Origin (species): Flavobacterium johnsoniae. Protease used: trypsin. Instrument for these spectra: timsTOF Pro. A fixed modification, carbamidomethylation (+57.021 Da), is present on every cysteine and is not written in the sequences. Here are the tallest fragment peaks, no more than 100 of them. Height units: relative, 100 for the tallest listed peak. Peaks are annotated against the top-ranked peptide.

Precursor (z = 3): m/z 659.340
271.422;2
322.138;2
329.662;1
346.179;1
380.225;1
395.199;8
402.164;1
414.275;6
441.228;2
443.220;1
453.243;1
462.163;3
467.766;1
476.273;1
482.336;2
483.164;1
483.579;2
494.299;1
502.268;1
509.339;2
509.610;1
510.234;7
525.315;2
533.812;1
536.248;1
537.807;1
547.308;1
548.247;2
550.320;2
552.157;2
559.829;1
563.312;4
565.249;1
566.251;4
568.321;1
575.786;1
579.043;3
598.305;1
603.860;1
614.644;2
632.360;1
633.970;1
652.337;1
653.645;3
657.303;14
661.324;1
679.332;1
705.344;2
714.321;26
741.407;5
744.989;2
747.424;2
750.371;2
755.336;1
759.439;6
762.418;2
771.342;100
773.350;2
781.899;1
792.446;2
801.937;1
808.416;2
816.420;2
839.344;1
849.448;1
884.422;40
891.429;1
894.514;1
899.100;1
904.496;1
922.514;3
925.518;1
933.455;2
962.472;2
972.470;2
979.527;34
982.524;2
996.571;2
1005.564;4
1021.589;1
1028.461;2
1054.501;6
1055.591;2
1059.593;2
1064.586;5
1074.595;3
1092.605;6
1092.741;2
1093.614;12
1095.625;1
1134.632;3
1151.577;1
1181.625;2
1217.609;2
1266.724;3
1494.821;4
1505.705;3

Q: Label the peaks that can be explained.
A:
395.199,y3
510.234,y4
657.303,y5
714.321,y6
771.342,y7
884.422,y8
1217.609,y11
781.899,y14 2+
414.275,b4
759.439,b7
380.225,b7 2+
922.514,b8
979.527,b9
1092.605,b10
494.299,b5-NH3
904.496,b8-H2O
453.243,b8-NH3 2+
1074.595,b10-H2O
537.807,b10-H2O 2+
894.514,a8
322.138,internal-TYG
346.179,internal-PFT

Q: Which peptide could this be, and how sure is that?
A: KTIAPFTYGILGGFDYGR
ID confidence: highly likely, 90%